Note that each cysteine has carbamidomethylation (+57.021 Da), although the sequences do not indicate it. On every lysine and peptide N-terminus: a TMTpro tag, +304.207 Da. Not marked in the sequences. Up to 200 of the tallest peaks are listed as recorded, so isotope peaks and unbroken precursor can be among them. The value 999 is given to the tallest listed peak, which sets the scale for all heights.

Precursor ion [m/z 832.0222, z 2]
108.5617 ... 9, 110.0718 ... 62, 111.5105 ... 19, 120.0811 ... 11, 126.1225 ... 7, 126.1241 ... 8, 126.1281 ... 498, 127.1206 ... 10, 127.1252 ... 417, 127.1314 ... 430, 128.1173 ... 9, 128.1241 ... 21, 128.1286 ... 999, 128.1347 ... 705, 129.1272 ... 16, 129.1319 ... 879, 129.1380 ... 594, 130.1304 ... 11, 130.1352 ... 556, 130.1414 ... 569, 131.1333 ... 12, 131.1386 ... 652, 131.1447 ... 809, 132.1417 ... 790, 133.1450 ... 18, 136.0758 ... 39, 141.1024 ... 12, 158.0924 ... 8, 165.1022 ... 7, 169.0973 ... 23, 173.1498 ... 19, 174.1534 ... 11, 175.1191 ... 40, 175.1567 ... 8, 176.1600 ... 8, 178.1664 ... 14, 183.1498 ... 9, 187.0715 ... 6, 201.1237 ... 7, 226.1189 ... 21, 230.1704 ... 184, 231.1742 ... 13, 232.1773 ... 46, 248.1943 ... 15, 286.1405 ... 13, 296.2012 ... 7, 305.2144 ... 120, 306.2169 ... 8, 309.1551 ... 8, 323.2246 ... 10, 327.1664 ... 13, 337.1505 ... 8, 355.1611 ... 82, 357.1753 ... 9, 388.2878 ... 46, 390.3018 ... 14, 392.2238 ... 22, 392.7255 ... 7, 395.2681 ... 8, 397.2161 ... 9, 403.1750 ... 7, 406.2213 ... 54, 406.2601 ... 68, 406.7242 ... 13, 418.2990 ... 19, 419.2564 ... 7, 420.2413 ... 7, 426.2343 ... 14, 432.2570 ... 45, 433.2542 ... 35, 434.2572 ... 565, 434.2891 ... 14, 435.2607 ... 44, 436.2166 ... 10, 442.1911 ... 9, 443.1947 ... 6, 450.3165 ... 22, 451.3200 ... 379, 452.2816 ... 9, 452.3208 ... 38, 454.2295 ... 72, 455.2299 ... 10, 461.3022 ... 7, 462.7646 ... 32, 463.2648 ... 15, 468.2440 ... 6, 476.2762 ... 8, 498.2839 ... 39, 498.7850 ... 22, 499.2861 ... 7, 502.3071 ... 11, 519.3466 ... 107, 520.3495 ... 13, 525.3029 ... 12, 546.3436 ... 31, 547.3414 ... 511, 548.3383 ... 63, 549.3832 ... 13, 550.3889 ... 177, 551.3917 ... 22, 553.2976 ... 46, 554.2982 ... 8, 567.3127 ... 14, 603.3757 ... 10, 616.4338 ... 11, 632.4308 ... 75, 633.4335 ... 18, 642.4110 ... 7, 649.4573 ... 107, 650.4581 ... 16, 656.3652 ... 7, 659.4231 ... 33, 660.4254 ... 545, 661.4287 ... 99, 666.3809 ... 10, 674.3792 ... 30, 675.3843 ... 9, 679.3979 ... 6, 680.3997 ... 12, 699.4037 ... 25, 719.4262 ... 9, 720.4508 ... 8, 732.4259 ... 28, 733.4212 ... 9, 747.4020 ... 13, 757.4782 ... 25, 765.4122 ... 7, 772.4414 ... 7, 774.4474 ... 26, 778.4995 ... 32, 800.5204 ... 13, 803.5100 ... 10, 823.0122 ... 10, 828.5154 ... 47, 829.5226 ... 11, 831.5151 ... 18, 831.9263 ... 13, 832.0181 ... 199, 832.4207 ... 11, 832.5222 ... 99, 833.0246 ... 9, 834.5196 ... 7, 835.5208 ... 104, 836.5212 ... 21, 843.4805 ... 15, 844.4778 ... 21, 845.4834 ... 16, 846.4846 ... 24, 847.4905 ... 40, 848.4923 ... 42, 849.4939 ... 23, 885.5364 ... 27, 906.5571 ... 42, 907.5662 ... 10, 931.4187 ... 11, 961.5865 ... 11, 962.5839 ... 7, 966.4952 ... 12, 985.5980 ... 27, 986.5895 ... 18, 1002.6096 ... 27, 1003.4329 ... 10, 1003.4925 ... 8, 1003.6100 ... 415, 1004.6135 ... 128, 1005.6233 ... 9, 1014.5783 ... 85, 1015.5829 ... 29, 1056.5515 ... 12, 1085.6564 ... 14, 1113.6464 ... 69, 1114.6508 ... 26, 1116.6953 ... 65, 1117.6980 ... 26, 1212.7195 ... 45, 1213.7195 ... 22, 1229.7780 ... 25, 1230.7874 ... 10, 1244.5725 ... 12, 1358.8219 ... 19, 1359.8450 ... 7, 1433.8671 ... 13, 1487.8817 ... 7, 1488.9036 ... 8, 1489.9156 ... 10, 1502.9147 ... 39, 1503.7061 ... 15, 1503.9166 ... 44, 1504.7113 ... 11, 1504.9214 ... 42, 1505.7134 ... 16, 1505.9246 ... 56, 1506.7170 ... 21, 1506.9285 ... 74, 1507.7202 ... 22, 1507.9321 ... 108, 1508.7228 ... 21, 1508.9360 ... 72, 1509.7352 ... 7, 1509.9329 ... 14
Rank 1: EILPAGEVVK (high, 99%)
PTMs: only the fixed ones
Molecular formula: C64[13C]14H133N13[15N]4O21
Bonds covered: 9 of 9
Residues whose order the peaks leave open: none
What each peak is: 126.1225 [tag reporter] | 126.1241 [tag reporter] | 126.1281 [tag reporter] | 127.1206 [tag reporter] | 127.1252 [tag reporter] | 127.1314 [tag reporter] | 128.1241 [tag reporter] | 128.1286 [tag reporter] | 128.1347 [tag reporter] | 129.1272 [tag reporter] | 129.1319 [tag reporter] | 129.1380 [tag reporter] | 130.1304 [tag reporter] | 130.1352 [tag reporter] | 130.1414 [tag reporter] | 131.1333 [tag reporter] | 131.1386 [tag reporter] | 131.1447 [tag reporter] | 132.1417 [tag reporter] | 133.1450 [tag reporter] | 141.1024 [PA-CO internal] | 169.0973 [PA internal] | 187.0715 [GE internal] | 226.1189 [PAG internal] | 286.1405 [GEV internal] | 305.2144 [whole tag] | 306.2169 [whole tag M+1] | 355.1611 [PAGE internal] | 357.1753 [AGEV internal] | 395.2681 [ILPA internal] | 406.2601 [a1+] | 434.2572 [b1+] | 434.2891 [y1-NH3+] | 435.2607 [b1+ M+1] | 451.3200 [y1+] | 452.3208 [y1+ M+1] | 454.2295 [PAGEV internal] | 455.2299 [PAGEV internal M+1] | 502.3071 [y7++] | 519.3466 [a2+] | 520.3495 [a2+ M+1] | 547.3414 [b2+] | 550.3889 [y2+] | 551.3917 [y2+ M+1] | 553.2976 [PAGEVV internal] | 554.2982 [PAGEVV internal M+1] | 632.4308 [a3+] | 633.4335 [a3+ M+1] | 642.4110 [b3-H2O+] | 649.4573 [y3+] | 650.4581 [y3+ M+1] | 660.4254 [b3+] | 661.4287 [b3+ M+1] | 757.4782 [b4+] | 778.4995 [y4+] | 800.5204 [a5+] | 823.0122 [p-H2O++] | 828.5154 [b5+] | 829.5226 [b5+ M+1] | 832.0181 [p++] | 832.5222 [p++ M+1] | 833.0246 [p++ M+2] | 835.5208 [y5+] | 836.5212 [y5+ M+1] | 885.5364 [b6+] | 906.5571 [y6+] | 907.5662 [y6+ M+1] | 985.5980 [y7-H2O+] | 986.5895 [a7+] | 1003.6100 [y7+] | 1004.6135 [y7+ M+1] | 1005.6233 [y7+ M+2] | 1014.5783 [b7+] | 1015.5829 [b7+ M+1] | 1085.6564 [a8+] | 1113.6464 [b8+] | 1114.6508 [b8+ M+1] | 1116.6953 [y8+] | 1117.6980 [y8+ M+1] | 1212.7195 [b9+] | 1213.7195 [b9+ M+1] | 1229.7780 [y9+] | 1230.7874 [y9+ M+1]

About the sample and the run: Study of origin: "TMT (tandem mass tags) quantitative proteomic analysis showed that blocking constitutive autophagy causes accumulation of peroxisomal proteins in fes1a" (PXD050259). Organism: Arabidopsis thaliana. The study asks how autophagy contributes to acquired thermotolerance in Arabidopsis lacking the HSP70 co-chaperone FES1a. atg7 and atg7 fes1a seedlings were heat-acclimated, exposed to lethal heat stress and allowed to recover for 24 h, with unstressed seedlings as controls, in three biological replicates. Proteomes were compared by TMT quantitative proteomics. Experimental condition: material: seedlings; medium: MS solid medium. Protein digestion was performed with trypsin. Peptides were fragmented with HCD and the spectra were recorded on Q Exactive HF.